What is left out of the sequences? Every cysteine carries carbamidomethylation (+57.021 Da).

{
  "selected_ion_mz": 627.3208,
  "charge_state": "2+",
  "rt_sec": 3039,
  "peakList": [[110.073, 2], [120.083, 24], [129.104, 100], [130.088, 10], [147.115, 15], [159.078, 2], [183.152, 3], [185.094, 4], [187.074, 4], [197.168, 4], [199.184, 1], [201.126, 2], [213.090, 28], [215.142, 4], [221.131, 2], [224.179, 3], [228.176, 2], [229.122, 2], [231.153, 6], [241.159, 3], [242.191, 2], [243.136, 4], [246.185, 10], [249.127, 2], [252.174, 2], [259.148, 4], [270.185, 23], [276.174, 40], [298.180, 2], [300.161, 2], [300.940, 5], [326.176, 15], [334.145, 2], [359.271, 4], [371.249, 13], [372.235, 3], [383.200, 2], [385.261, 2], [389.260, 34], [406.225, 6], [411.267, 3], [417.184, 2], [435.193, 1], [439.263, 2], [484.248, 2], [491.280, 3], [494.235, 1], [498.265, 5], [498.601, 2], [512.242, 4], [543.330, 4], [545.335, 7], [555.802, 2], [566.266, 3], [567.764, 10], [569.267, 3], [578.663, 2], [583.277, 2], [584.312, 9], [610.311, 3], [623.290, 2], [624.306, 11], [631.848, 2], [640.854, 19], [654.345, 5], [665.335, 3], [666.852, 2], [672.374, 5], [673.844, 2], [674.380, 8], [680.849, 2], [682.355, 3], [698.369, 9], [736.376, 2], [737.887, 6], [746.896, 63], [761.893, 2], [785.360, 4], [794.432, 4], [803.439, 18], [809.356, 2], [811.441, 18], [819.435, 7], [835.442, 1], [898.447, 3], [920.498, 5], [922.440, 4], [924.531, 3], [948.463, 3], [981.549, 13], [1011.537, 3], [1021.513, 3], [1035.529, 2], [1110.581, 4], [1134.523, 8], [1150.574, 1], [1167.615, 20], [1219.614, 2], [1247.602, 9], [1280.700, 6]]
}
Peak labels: y3 +PIR at 385.26; y5 +GT at 543.33; y6 +E at 672.37; y7 +F at 819.44; y8 +T at 920.50; b2 +DA at 187.07; b3 +F at 334.15; b4 +T at 435.19; b4-H2O at 417.18; a2 at 159.08; imm(F) at 120.08
Candidate: DAFTFEGTPIR (0.90)
Chemical formula: C57H84N14O18
Theoretical neutral mass: 1252.6088 Da
Mass error: +14.5 ppm
Cleavages seen: 6 of 10
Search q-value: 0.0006
Neutral mass: 1252.627 Da
Probable second peptide in the scan: FKLPDIGEGIHEGEIVK (3+), giving y1 at 147.12; y2 at 246.19; b2 at 276.17; y3 at 359.27; b3 at 389.26; y5 at 545.34; y6 at 674.38; y7 at 811.44; y8 at 924.53; y9 at 981.55; y11 at 1167.62; y12 at 1280.70

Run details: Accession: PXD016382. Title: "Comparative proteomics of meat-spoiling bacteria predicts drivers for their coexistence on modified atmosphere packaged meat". The sample: material: bacterial cells; medium: meat simulation medium; time: exponential growth phase. Proteins were proteolysed with trypsin. Spectra were recorded on Q Exactive HF-X using HCD fragmentation.